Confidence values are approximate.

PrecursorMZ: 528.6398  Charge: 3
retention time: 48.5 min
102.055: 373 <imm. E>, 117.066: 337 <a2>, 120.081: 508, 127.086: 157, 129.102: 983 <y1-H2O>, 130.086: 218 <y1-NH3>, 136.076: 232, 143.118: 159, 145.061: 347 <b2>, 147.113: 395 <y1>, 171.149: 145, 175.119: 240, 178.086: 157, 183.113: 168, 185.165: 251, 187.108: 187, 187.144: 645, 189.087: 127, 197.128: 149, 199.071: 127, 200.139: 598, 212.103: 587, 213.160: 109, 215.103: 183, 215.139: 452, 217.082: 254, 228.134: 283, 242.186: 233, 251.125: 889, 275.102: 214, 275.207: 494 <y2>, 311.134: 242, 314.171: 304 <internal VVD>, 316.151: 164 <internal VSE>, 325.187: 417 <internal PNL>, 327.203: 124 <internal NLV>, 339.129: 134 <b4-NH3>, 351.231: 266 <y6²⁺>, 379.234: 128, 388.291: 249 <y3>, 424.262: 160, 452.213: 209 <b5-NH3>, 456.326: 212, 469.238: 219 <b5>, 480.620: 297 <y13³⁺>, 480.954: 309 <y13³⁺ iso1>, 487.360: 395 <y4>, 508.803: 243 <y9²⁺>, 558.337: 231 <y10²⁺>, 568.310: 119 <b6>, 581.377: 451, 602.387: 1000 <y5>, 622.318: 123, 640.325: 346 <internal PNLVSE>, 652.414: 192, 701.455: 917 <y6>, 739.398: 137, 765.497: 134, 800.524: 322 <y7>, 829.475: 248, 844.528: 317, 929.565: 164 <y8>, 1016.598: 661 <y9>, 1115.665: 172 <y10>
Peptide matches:
- SGPNLVSEVVDVIKK (prob. 99%)
Modified residues: none | Calculated monoisotopic mass: 1582.8930 Da | Precursor mass error: +2.9 ppm | Bonds covered: 11 of 14

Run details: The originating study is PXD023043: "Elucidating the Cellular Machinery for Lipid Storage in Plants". The biological material was derived from Nicotiana benthamiana. Recorded for this sample: material: leaf GFP affinity capture eluate; extract: GFP-Trap pull-down, in-gel trypsin digest. The digesting enzyme was trypsin. The mass spectrometer was Q Exactive.